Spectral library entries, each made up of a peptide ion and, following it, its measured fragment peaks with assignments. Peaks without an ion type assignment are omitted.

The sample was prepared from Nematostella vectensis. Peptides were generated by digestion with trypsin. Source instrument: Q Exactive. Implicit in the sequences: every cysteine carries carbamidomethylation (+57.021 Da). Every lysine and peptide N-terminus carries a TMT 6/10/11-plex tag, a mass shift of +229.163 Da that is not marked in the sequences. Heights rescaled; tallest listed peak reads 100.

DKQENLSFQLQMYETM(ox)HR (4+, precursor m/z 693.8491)
101.071:31 "immonium Q"
104.053:10 "immonium M"
110.071:15 "immonium H"
120.081:100 "immonium F"
136.075:24 "immonium Y"
175.118:20 "y1"
230.169:51 "cleaved tag"
560.258:10 "y4"
625.302:10 "y5-CH4SO"
689.301:11 "y5"
788.366:24 "y6-CH4SO"
852.364:15 "y6"
919.405:22 "y7-CH4SO"
983.404:9 "y7"
1047.464:13 "y8-CH4SO"
1073.596:39 "b5"
1158.685:11 "a6"
1186.679:43 "b6"
1255.704:51 "b7-H2O"
1273.711:81 "b7"
1402.767:19 "b8-H2O"
1420.777:28 "b8"
1520.839:13 "a9"
1548.836:59 "b9"
1661.923:10 "b10"
Est. probability: 0.99

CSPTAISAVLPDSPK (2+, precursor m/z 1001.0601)
230.169:100 "cleaved tag"
376.274:30 "y1"
390.199:21 "b1"
449.237:8 "a2"
473.327:39 "y2"
477.232:23 "b2"
560.358:58 "y3"
675.335:9 "b4"
746.367:31 "b5"
772.437:49 "y5"
859.452:21 "b6"
885.520:17 "y6"
946.482:12 "b7"
1017.521:23 "b8"
1116.589:30 "b9"
1142.659:12 "y9"
1229.673:26 "b10"
1441.757:11 "b12"
Est. probability: 0.99

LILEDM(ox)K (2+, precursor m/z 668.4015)
230.169:100 "cleaved tag"
315.258:26 "a1"
343.253:56 "b1"
376.275:22 "y1"
428.342:7 "a2"
456.337:37 "b2"
459.311:48 "y2-CH4SO"
523.309:8 "y2"
569.420:16 "b3"
574.337:13 "y3-CH4SO"
698.463:14 "b4"
703.380:13 "y4-CH4SO"
785.495:15 "a5"
813.488:37 "b5"
816.464:23 "y5-CH4SO"
880.461:5 "y5"
929.547:24 "y6-CH4SO"
Est. probability: 0.99

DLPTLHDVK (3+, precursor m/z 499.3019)
110.071:100 "immonium H"
223.154:1 "internal-LH-CO"
230.169:14 "cleaved tag"
251.149:2 "internal-LH"
253.092:11 "internal-HD"
345.196:11 "b1"
376.274:20 "y1"
430.284:4 "a2"
458.279:22 "b2"
475.342:28 "y2"
493.296:1 "parent-H2O 3+"
555.332:4 "b3"
572.359:1 "y3-H2O"
590.369:35 "y3"
628.384:4 "a4"
638.368:11 "b4-H2O"
656.378:25 "b4"
727.427:28 "y4"
741.468:10 "a5"
751.452:4 "b5-H2O"
769.462:15 "b5"
906.521:2 "b6"
1021.547:8 "b7"
Est. probability: 0.99